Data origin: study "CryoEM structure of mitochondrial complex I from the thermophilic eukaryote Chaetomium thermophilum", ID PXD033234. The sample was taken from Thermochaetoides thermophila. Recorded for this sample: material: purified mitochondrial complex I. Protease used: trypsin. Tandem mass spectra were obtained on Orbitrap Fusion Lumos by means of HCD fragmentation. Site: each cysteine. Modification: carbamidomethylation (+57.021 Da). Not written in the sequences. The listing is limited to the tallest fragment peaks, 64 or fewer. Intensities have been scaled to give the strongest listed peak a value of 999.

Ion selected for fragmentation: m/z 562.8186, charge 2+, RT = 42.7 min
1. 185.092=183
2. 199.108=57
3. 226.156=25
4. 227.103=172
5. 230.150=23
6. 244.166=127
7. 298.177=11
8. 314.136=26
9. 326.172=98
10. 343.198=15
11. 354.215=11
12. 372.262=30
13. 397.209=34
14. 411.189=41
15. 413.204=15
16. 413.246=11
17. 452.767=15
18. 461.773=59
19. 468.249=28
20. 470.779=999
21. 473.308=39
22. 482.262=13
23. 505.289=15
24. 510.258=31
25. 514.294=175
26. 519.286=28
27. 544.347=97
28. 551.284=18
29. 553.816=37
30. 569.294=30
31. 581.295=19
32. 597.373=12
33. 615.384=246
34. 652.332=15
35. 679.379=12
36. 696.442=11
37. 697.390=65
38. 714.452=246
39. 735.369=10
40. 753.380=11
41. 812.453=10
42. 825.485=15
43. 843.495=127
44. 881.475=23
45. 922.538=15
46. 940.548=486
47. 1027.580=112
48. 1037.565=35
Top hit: PSPEVAATKPK
Estimated probability: 99%
Calculated mass: 1123.6237 Da | Backbone bonds with an ion: 9 of 10 | Termini: one end was not made by the enzyme | Residues the ladder does not order: P10-K11
Annotation:
1. 185.092=183 b2
2. 199.108=57 PE-CO internal
3. 226.156=25 y2-H2O
4. 227.103=172 PE internal
5. 230.150=23 TK internal
6. 244.166=127 y2
7. 298.177=11 unknown
8. 314.136=26 SPE internal
9. 326.172=98 PEV internal
10. 343.198=15 VAAT internal
11. 354.215=11 unknown
12. 372.262=30 y3
13. 397.209=34 PEVA internal
14. 411.189=41 b4
15. 413.204=15 SPEV internal
16. 413.246=11 y8-H2O++
17. 452.767=15 unknown
18. 461.773=59 y9-H2O++
19. 468.249=28 PEVAA internal
20. 470.779=999 y9++
21. 473.308=39 y4
22. 482.262=13 a5
23. 505.289=15 y10-H2O++
24. 510.258=31 b5
25. 514.294=175 y10++
26. 519.286=28 unknown
27. 544.347=97 y5
28. 551.284=18 unknown
29. 553.816=37 prec-H2O++
30. 569.294=30 PEVAAT internal
31. 581.295=19 b6
32. 597.373=12 y6-H2O
33. 615.384=246 y6
34. 652.332=15 b7
35. 679.379=12 unknown
36. 696.442=11 y7-H2O
37. 697.390=65 unknown
38. 714.452=246 y7
39. 735.369=10 b8-H2O
40. 753.380=11 b8
41. 812.453=10 unknown
42. 825.485=15 y8-H2O
43. 843.495=127 y8
44. 881.475=23 b9
45. 922.538=15 y9-H2O
46. 940.548=486 y9
47. 1027.580=112 y10
48. 1037.565=35 unknown